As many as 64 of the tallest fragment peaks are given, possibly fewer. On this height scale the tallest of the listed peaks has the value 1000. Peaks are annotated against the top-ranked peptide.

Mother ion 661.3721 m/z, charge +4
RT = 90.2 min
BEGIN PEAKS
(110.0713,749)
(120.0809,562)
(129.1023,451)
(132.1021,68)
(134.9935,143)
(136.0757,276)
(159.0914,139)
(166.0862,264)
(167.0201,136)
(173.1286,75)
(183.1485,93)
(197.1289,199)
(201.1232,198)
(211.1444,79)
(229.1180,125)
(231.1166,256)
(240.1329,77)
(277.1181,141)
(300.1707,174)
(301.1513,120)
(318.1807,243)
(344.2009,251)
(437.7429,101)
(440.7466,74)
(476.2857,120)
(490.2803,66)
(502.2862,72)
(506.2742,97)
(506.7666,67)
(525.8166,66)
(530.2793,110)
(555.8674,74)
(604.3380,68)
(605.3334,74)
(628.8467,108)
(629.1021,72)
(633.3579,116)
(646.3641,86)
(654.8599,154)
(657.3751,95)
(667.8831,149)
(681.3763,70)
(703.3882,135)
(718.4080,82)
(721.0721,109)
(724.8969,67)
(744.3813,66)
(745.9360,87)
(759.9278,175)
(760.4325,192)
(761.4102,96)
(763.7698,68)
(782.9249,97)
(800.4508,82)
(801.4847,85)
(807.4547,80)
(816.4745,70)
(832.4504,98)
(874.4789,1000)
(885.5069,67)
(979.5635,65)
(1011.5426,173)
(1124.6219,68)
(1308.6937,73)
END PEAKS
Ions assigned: 874.4789 = y7, 110.0713 = immonium H, 120.0809 = immonium F, 197.1289 = a2, 760.4325 = b13++ 13C, 759.9278 = b13++, 1011.5426 = y8, 654.8599 = b11++, 667.8831 = y11++, 703.3882 = b12++, 229.1180 = y2-NH3, 721.0721 = y18+++, 437.7429 = y7++, 832.4504 = y14++, 782.9249 = y13++, 506.2742 = y8++, 183.1485 = internal-PL-CO, 718.4080 = y12++, 807.4547 = b14-H2O++, 211.1444 = internal-PL, 440.7466 = b7++, 1308.6937 = b11, 816.4745 = b14++, 1124.6219 = y9, 604.3380 = b10++, 763.7698 = y19+++, 132.1021 = y1, 490.2803 = b8++, 979.5635 = b8
Interpretation: [Gln->pyro-Glu]-QIEKLREVVETPLLHPERFVNL
Confidence in the match: 0.99
Elemental formula: C121H196N32O34; Calculated monoisotopic mass: 2641.4592 Da; Error: +0.0 ppm; Share of listed intensity explained: 52%; Cleavages seen: 12 of 21; Protein match: 26S proteasome regulatory subunit 7 (PSMC2, P35998); Position in protein: 183-204; Protein's organism: Homo sapiens

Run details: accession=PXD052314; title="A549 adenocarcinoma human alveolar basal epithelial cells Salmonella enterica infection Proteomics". The study's record names Escherichia coli and Homo sapiens. Experimental condition: strain: A549; material: cells. Take into account that no protease digestion was applied to these peptides. Acquired on Orbitrap Exploris 480 with HCD.